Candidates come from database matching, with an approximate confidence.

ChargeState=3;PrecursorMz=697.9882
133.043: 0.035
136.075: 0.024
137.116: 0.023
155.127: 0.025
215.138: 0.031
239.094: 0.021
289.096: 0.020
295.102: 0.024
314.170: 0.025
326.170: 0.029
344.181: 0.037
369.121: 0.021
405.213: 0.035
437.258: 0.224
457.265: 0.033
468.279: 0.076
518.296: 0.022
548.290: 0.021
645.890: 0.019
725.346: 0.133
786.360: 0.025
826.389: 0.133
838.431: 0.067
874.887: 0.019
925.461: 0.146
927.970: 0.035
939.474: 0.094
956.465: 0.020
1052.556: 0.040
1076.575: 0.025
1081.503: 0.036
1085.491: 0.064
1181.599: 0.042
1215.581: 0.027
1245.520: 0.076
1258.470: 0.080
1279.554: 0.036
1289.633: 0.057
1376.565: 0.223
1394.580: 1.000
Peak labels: y4 = 437.258; y8 = 925.461; y6 = 725.346; y10 = 1245.520; y7 = 838.431; y9 = 1085.491; imm(C(cam)) = 133.043; b3 = 405.213; y1 = 155.127; imm(Y) = 136.075; y1-H2O = 137.116; b4 = 518.296; y5-NH3 = 548.290
Rank 1: QYLINSQC[Carbamidomethyl]C[Carbamidomethyl]SLC[Carbamidomethyl]QPGQK[Label:13C(6)15N(2)]
Certainty: near certain
Lower-ranked matches: none
Mods: carbamidomethylation on C8, carbamidomethylation on C9, carbamidomethylation on C12 and a heavy SILAC label on K17; From protein: Tumor necrosis factor receptor superfamily member 5 (CD40, P25942); Location: 30-46; Protein's organism: Homo sapiens; Order taken from the database: Q1-L3, N5-Q7, C12-Q13, P14-Q16

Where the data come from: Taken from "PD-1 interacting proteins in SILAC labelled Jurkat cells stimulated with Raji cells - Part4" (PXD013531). The material is from Homo sapiens. Enzyme used for proteolysis: trypsin. Mass spectrometer: Orbitrap Fusion Lumos. Multiply charged fragments may be listed at their singly charged m/z, since the data were charge-deconvoluted.